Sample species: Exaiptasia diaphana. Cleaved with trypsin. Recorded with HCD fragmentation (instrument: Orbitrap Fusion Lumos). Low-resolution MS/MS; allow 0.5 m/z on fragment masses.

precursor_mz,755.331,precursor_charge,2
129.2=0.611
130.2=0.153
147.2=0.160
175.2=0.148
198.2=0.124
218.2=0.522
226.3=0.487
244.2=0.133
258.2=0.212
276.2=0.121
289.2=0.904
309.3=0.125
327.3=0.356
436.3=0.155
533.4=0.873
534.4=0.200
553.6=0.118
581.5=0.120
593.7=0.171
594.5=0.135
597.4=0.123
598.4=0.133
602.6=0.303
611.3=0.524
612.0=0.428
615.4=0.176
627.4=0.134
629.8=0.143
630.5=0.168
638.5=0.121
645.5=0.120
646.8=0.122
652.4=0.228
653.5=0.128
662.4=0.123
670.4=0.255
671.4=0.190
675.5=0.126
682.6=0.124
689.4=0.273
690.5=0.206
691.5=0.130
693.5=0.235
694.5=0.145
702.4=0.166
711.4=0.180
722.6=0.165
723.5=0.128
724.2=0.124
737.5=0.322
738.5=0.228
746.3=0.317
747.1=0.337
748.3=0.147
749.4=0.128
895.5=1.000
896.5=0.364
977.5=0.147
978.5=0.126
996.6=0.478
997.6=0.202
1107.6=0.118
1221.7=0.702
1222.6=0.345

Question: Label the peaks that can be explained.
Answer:
147.2: y1 +K
276.2: y2 +E
436.3: y3 +C(cam)
533.4: y4 +P
670.4: y5 +H
895.5: y7 +PQ
996.6: y8 +T
1221.7: y10 +PQ
611.3: y10²⁺
646.8: y11²⁺ +A
675.5: y12²⁺ +G
218.2: b2 +C(cam)G
289.2: b3 +A
615.4: b6 +PQT
977.5: b9 +PQH
682.6: b12²⁺ +PC(cam)E
129.2: y1-H2O
258.2: y2-H2O
652.4: y5-H2O
1107.6: y9-NH3
597.4: b6-H2O
598.4: b6-NH3
746.3: precursor-H2O²⁺
534.4: y4 iso1
653.5: y5-H2O iso1
896.5: y7 iso1
997.6: y8 iso1
1222.6: y10 iso1

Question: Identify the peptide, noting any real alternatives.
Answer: C(cam)GAPQTPQHPC(cam)EK
P(correct): 0.99

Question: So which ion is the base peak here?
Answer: The annotation at m/z 895.5 is y7, which stands for the last 7 residues (PQHPCEK), charge 1+.

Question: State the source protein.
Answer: VWFD domain-containing protein (A0A913YHY7), residues 195 to 207.